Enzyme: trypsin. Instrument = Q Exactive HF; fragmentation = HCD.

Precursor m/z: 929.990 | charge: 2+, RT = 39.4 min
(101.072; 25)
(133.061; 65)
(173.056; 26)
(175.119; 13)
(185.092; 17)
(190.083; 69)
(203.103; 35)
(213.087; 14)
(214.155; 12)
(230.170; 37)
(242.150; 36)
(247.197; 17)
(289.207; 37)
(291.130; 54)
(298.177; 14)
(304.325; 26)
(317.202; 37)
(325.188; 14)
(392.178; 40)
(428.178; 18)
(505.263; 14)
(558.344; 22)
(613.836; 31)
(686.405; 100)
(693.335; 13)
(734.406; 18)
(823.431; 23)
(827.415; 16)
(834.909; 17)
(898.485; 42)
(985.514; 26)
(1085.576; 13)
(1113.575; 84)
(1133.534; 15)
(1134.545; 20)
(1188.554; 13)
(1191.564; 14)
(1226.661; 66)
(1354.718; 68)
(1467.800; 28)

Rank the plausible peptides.
(tmt)-TLNQPDSQLQLTTGN, very strong, 99%

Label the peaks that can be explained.
b4 686.41, b8 1113.58, y2 190.08, b10 1354.72, b9 1226.66, y1 133.06, y3 291.13, b6 898.49, y4 392.18, tag ion 230.17, int. QL 242.15, int. TT 203.10, b11 1467.80, y2-NH3 173.06, b7 985.51, immonium Q 101.07, b3 558.34, int. QPDS 428.18, int. PD-CO 185.09, int. PD 213.09, y5 505.26, a8 1085.58, int. QL-CO 214.16

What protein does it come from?
Alpha-1-antitrypsin (SERPINA1, P01009), residues 126 to 140.

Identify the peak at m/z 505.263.
The peak at m/z 505.263 is assigned to y5, which represents the last 5 residues (LTTGN), charge 1+.